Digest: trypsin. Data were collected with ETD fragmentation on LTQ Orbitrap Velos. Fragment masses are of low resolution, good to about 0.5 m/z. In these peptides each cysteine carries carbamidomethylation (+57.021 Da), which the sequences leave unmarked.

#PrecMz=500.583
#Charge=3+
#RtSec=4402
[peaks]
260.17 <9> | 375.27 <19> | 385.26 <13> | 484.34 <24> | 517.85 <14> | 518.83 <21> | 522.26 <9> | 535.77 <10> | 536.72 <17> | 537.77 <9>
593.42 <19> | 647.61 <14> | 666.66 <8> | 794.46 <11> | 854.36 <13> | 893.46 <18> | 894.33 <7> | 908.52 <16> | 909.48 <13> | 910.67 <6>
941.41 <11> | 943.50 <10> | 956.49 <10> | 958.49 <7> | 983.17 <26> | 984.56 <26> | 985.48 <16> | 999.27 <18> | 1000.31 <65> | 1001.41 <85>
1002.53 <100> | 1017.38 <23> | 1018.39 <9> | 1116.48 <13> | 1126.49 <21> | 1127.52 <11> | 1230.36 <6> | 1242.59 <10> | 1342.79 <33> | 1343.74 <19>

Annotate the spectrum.
385.26 = z3 +LLR, 484.34 = z4 +V, 794.46 = z6 +M[Oxidation]Y, 908.52 = z7 +N, 1126.49 = z9 +M[Oxidation]A, 260.17 = c2 +KN, 375.27 = c3 +D, 522.26 = c4 +M[Oxidation], 593.42 = c5 +A, 854.36 = c7 +NM[Oxidation], 1017.38 = c8 +Y, 1116.48 = c9 +V, 1342.79 = c11 +LL

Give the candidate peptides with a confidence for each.
* KNDM[Oxidation]ANM[Oxidation]YVLLR [firm, 99%]

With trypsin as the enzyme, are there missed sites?
The chain stayed uncut after K1, which makes 1.

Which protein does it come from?
Cullin-2 (Cul2, Q9D4H8), residues 291 to 302.